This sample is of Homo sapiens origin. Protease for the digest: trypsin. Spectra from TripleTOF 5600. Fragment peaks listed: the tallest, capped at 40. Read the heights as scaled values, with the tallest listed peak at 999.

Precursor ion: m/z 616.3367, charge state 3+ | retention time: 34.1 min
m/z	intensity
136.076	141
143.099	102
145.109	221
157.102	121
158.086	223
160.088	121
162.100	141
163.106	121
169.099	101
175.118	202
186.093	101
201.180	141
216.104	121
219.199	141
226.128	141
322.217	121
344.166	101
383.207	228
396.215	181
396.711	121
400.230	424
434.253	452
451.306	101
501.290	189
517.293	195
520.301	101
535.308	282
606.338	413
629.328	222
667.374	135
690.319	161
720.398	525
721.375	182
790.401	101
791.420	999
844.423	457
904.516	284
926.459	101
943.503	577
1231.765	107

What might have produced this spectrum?
(+304.21)-ETANAIVSQQTPQR
Probability: 99%

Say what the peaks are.
175.118  y1
383.207  y3-NH3
400.230  y3
434.253  b1
517.293  b2-H2O
535.308  b2
606.338  b3
629.328  y5
791.420  b5
844.423  y7
904.516  b6
926.459  y8-NH3
943.503  y8